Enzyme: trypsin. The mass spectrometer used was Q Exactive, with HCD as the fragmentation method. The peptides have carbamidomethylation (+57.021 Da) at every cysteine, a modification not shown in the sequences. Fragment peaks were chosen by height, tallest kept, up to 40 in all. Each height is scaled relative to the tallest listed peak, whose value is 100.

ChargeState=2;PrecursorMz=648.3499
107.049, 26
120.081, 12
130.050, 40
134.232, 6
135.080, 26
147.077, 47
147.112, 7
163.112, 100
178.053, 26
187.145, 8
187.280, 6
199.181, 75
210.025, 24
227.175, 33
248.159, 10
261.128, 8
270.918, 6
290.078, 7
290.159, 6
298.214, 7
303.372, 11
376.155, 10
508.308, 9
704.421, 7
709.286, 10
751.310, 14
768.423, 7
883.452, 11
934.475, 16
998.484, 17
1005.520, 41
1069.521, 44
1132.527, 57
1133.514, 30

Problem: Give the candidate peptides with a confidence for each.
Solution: LLADN[+0.9840]LM[+15.9949]FITK
P(correct): 99%
Not ruled out: none

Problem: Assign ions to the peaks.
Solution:
120.081 → immonium F
147.112 → y1
199.181 → a2
227.175 → b2
248.159 → y2
298.214 → b3
508.308 → y4
768.423 → y6
883.452 → y7
998.484 → y8
1005.520 → y9-CH4SO
1069.521 → y9

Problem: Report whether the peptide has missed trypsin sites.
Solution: No, none.

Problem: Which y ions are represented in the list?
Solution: y1, y2, y4, y6, y7, y8 and y9.

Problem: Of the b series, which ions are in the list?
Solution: b2 and b3.

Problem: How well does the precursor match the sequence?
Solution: The computed m/z is 648.3494; the error is therefore +0.7 ppm.